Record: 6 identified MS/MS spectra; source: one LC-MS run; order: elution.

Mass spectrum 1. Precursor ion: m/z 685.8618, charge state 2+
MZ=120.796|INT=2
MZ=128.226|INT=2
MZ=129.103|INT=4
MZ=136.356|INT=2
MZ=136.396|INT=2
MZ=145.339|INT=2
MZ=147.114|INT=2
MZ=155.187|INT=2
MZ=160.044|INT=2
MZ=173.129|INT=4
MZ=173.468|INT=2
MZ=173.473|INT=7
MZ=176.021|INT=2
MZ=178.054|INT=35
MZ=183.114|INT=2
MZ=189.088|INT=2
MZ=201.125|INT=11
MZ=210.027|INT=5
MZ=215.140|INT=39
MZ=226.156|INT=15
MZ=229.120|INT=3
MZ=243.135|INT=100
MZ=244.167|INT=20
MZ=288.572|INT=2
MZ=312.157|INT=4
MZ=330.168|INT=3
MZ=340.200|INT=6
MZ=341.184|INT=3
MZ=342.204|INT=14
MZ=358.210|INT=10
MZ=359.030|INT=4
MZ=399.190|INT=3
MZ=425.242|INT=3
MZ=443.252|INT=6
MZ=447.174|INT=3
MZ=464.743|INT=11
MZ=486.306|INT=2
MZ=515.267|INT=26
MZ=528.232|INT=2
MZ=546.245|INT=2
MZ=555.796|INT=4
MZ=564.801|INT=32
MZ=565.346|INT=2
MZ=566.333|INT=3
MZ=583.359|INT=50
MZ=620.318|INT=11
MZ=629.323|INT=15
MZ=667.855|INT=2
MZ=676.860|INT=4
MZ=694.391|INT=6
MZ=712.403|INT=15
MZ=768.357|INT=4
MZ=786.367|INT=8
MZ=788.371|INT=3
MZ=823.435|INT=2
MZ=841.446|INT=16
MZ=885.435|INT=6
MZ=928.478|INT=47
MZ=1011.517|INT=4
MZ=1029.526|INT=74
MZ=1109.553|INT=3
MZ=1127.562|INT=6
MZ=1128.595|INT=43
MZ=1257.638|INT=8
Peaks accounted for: 129.103 (y1-H2O), 147.114 (y1), 173.129 (int VT-CO), 183.114 (int VT-H2O), 189.088 (int TS), 201.125 (int VT), 215.140 (a2), 226.156 (y2-H2O), 229.120 (int EV), 243.135 (b2), 244.167 (y2), 312.157 (int EVT-H2O), 330.168 (int EVT), 340.200 (y3-H2O), 341.184 (y3-NH3), 342.204 (b3), 358.210 (y3), 425.242 (b4-H2O), 443.252 (b4), 447.174 (int TSEE), 464.743 (y8++), 486.306 (y4), 515.267 (y9++), 555.796 (y10-H2O++), 564.801 (y10++), 566.333 (y5-NH3), 583.359 (y5), 620.318 (y11-H2O++), 629.323 (y11++), 676.860 (precursor-H2O++), 694.391 (y6-H2O), 712.403 (y6), 788.371 (b7), 823.435 (y7-H2O), 841.446 (y7), 928.478 (y8), 1011.517 (y9-H2O), 1029.526 (y9), 1109.553 (b10-H2O), 1127.562 (b10), 1128.595 (y10), 1257.638 (y11)
Shortlist:
* IEVTSEEPKNPK | secure
Intensity explained: 86%
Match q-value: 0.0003
Neutral mass: 1369.709 Da

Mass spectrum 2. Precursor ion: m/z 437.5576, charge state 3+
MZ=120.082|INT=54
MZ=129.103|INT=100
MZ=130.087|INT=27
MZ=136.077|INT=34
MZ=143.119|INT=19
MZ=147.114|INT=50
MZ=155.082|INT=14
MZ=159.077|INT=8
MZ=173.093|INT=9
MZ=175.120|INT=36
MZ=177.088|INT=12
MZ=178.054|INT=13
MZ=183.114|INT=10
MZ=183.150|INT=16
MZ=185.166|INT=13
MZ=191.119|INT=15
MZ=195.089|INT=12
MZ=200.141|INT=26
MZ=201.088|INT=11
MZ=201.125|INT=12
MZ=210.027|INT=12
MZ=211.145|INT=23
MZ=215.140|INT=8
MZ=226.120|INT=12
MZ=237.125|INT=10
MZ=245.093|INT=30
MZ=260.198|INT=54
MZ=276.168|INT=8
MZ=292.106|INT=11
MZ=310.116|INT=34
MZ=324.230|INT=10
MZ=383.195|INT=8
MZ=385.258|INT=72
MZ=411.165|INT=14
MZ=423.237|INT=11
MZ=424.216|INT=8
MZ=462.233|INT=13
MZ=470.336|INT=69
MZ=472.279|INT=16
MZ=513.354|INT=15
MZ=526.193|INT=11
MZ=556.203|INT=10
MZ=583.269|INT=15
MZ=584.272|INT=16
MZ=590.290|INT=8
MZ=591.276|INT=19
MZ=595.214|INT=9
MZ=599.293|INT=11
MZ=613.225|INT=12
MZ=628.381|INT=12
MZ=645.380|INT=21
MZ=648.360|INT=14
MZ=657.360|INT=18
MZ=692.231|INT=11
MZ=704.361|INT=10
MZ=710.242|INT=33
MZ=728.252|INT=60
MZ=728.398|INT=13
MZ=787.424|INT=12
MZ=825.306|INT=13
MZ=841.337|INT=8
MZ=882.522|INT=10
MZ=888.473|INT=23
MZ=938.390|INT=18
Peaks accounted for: 129.103 (y1-H2O), 130.087 (y1-NH3), 147.114 (y1), 201.125 (a2), 260.198 (y2), 310.116 (int DGH), 324.230 (int PII), 411.165 (int DGHT), 470.336 (y4), 590.290 (y11-H2O++), 599.293 (y11++), 787.424 (y7), 841.337 (b8), 888.473 (y8), 938.390 (b9)
Shortlist:
* IDGHTDSDPIIK | secure
Intensity explained: 34%
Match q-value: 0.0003
From protein: Flagellar motor rotation protein MotB (MotB, Q1PZJ0)
Neutral mass: 1309.651 Da

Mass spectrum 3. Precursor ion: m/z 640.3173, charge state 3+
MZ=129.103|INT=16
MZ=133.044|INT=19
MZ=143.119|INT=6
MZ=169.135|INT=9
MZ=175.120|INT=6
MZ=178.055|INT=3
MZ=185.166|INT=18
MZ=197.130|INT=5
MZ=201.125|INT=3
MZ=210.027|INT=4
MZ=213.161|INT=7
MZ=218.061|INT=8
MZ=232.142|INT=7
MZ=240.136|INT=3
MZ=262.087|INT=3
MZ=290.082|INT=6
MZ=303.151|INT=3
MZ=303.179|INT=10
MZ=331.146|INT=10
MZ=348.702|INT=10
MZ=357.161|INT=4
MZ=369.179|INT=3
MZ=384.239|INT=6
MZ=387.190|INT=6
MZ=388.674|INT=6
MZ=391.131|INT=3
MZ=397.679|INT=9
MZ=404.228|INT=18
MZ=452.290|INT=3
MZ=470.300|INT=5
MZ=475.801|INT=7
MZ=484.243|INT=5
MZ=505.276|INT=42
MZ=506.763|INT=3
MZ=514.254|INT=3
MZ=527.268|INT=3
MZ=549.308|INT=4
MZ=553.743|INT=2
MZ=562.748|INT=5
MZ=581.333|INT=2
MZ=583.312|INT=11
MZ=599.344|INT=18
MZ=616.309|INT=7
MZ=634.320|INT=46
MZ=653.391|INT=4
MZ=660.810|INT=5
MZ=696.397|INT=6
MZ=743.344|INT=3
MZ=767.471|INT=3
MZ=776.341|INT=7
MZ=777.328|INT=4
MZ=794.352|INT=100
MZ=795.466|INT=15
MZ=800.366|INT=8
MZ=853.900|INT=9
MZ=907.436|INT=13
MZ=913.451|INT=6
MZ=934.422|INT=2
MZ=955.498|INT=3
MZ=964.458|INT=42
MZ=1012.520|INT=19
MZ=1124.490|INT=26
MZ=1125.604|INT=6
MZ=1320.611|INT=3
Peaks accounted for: 133.044 (imm C(cam)), 169.135 (int PV-CO), 175.120 (y1), 185.166 (a2), 197.130 (int PV), 213.161 (b2), 218.061 (int C[+57.0215]G), 232.142 (y2), 262.087 (int C[+57.0215]E-CO), 290.082 (int C[+57.0215]E), 303.179 (y3), 331.146 (int C[+57.0215]GL), 348.702 (b6++), 357.161 (int PVC[+57.0215]), 369.179 (int KEE-H2O), 387.190 (int KEE), 388.674 (y7-H2O++), 391.131 (int C[+57.0215]ET), 397.679 (y7++), 404.228 (y4), 452.290 (b4-H2O), 470.300 (b4), 484.243 (int KEEP), 505.276 (y5), 506.763 (b9++), 527.268 (int PVC[+57.0215]GL), 553.743 (y10-H2O++), 562.748 (y10++), 581.333 (b5-H2O), 599.344 (b5), 616.309 (y6-H2O), 634.320 (y6), 660.810 (y12++), 696.397 (b6), 767.471 (a7), 776.341 (y7-H2O), 777.328 (y7-NH3), 794.352 (y7), 795.466 (b7), 853.900 (y15++), 907.436 (y8), 955.498 (b8), 964.458 (y9), 1012.520 (b9), 1124.490 (y10), 1125.604 (b10), 1320.611 (y12)
Shortlist:
* LVKEEPVC[+57.0215]GLC[+57.0215]ETTAGR | secure
Intensity explained: 86%
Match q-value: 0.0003
From protein: DNA-directed RNA polymerase subunit beta' (rpoC, Q1Q127)
Neutral mass: 1917.930 Da

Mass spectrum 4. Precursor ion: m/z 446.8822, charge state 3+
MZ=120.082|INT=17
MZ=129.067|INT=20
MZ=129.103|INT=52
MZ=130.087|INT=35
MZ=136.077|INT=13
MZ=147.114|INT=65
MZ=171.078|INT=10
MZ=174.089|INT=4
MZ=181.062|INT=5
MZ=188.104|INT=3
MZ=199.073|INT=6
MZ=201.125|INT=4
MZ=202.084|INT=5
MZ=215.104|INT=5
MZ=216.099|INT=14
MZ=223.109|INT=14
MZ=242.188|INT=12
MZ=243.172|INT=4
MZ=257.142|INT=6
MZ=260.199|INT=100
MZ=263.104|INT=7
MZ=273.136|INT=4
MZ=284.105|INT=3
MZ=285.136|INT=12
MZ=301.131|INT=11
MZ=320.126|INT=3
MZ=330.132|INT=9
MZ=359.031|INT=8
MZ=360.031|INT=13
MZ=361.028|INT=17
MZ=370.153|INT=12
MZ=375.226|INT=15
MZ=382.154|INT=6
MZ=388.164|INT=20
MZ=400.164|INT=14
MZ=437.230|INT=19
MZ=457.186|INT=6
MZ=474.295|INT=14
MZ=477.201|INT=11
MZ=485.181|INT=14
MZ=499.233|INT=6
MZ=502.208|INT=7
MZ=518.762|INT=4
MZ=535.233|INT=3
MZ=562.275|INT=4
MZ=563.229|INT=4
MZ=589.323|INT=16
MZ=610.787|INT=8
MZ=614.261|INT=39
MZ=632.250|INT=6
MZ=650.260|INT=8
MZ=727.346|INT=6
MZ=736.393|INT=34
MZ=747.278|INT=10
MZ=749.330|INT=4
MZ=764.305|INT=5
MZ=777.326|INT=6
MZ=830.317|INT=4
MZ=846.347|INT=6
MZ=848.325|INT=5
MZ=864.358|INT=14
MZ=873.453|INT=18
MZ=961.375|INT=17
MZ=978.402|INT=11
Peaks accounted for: 120.082 (imm F), 129.103 (y1-H2O), 130.087 (y1-NH3), 136.077 (imm Y), 147.114 (y1), 174.089 (int NS-CO), 188.104 (a2), 199.073 (b2-NH3), 202.084 (int NS), 215.104 (int DV), 216.099 (b2), 242.188 (y2-H2O), 243.172 (y2-NH3), 257.142 (int HF-CO), 260.199 (y2), 263.104 (int FD), 273.136 (int YH-CO), 285.136 (int HF), 301.131 (int YH), 330.132 (int DVD), 370.153 (int SYH-H2O), 375.226 (y3), 388.164 (int SYH), 400.164 (int HFD), 437.230 (y7++), 474.295 (y4), 477.201 (int FDVD), 499.233 (int HFDV), 502.208 (int NSYH), 518.762 (y8++), 535.233 (int SYHF), 562.275 (y9++), 563.229 (int YHFD), 589.323 (y5), 610.787 (y10-NH3++), 736.393 (y6), 848.325 (b7-NH3), 873.453 (y7)
Shortlist:
* TNSYHFDVDLK | secure
Intensity explained: 70%
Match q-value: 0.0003
From protein: Large ribosomal subunit protein uL23 (rplW, Q1Q136)
Neutral mass: 1337.625 Da

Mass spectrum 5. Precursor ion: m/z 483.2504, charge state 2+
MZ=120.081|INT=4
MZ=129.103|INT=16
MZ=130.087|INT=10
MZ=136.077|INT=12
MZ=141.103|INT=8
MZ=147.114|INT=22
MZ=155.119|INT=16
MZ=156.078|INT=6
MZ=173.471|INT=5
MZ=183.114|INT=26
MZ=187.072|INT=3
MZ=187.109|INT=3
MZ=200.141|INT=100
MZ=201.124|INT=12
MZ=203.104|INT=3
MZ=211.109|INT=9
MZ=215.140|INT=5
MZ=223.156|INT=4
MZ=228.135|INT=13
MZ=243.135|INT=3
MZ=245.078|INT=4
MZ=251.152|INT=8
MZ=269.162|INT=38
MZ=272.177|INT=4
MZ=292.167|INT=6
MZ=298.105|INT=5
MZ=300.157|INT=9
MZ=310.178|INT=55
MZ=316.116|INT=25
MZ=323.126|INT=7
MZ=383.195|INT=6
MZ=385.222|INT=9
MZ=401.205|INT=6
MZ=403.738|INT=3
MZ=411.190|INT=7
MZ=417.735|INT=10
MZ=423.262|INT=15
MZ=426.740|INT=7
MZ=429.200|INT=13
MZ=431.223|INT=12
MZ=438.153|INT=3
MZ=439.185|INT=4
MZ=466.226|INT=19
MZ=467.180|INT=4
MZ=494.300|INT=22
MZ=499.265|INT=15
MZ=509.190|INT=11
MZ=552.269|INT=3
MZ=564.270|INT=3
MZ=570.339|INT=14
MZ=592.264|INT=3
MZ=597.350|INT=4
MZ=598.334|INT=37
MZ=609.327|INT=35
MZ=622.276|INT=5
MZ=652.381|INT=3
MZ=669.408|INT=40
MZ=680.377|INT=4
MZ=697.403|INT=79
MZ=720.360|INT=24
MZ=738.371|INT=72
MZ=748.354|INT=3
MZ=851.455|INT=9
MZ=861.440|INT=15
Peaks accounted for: 129.103 (y1-H2O), 130.087 (y1-NH3), 136.077 (imm Y), 147.114 (y1), 187.072 (int DA), 200.141 (a2), 211.109 (b2-NH3), 215.140 (int LE-CO), 228.135 (b2), 243.135 (int LE), 245.078 (int ED), 292.167 (y2-H2O), 298.105 (int EDA-H2O), 300.157 (int DAL), 310.178 (y2), 316.116 (int EDA), 423.262 (y3), 429.200 (int LEDA), 494.300 (y4), 609.327 (y5), 720.360 (y6-H2O), 738.371 (y6), 851.455 (y7)
Shortlist:
* NLEDALYK | secure
Intensity explained: 51%
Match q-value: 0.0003
Neutral mass: 964.486 Da

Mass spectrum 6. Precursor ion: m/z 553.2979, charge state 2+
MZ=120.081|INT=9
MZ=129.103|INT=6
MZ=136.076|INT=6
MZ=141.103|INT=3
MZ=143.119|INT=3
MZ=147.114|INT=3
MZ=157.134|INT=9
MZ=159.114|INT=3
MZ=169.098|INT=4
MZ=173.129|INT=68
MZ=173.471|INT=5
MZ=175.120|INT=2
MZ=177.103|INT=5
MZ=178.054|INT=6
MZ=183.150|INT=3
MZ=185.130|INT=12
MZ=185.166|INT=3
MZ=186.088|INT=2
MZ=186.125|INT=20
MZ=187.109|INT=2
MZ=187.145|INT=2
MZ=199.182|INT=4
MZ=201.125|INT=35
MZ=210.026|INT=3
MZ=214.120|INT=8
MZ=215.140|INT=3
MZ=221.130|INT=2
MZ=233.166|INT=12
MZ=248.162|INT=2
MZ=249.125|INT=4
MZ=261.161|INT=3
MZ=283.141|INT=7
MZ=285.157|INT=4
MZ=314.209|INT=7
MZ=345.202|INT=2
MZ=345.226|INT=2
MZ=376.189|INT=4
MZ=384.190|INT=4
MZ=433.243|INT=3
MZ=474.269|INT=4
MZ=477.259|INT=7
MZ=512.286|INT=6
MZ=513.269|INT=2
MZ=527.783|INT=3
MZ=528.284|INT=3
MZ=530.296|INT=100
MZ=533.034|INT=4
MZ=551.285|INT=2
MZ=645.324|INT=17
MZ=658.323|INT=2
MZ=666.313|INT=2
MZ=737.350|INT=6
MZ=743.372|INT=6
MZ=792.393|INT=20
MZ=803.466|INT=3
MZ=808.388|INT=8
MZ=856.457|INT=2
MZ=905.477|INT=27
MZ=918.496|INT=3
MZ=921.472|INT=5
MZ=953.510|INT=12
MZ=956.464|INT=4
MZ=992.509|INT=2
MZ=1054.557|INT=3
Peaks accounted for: 120.081 (imm F), 129.103 (y1-H2O), 147.114 (y1), 157.134 (a2), 185.130 (b2), 551.285 (y4), 666.313 (y5), 737.350 (y6), 808.388 (y7), 921.472 (y8), 992.509 (y9)
Shortlist:
* LALAADFEQK | probable
Intensity explained: 12%
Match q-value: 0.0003
Neutral mass: 1104.581 Da

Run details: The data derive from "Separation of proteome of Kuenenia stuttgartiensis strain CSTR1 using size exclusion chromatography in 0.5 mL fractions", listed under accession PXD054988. The sample is from Candidatus Kuenenia stuttgartensis. Conditions of this sample: run type: fraction series; strain: CSTR1; material: cell extract; extract: size exclusion fraction F3 (0.5 mL); fraction: F3. The digestion used trypsin. Instrument used: Orbitrap Fusion. Fragmentation used: HCD.